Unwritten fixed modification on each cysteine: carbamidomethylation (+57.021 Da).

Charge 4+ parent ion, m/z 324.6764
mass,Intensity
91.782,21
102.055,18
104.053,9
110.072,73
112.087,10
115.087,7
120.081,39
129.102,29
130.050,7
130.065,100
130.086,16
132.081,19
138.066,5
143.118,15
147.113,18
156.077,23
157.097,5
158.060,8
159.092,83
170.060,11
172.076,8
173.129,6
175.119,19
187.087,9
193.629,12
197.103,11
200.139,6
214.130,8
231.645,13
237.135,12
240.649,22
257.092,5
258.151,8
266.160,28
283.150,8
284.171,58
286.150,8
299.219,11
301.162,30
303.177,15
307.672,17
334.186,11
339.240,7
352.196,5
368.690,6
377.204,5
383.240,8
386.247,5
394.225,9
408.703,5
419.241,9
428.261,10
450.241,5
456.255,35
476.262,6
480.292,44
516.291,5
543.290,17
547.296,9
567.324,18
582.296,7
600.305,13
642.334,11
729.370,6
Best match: SGRLEWSPVHK
Match probability: 99%
Modifications: none | Formula: C58H90N18O16 | Precursor error: -1.3 ppm | Intensity explained: 51% | Bond coverage: 7 of 10 | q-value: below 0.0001 | Source protein: V-type proton ATPase subunit H (Atp6v1h, Q8BVE3) | Organism: Mus musculus | Order not fixed by the main ion series: S1-R3, L4-E5
Peak identities: imm. E (102.055); imm. H (110.072); imm. R-NH3 (112.087); y1-H2O (129.102); y1-NH3 (130.086); y1 (147.113); imm. W (159.092); y4++ (240.649); y2-H2O (266.160); b3-H2O (283.150); y2 (284.171); b3 (301.162); int. PVH (334.186); y6-NH3++ (368.690); y6++ (377.204); y3 (383.240); b7++ (408.703); int. GRLE (456.255); y4 (480.292); b5 (543.290); y5 (567.324); b6 (729.370)

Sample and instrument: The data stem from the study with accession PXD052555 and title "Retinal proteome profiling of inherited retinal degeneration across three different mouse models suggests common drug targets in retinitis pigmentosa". Source species: Mus musculus. Sample details: material: retina; genotype: wild type; health: healthy; time: postnatal day 38; setting: dark rearing to postnatal day 28, then cyclic light rearing for 9 days; sex: female. The peptides come from proteins digested with trypsin. Mass spectrometer Q Exactive, fragmentation HCD.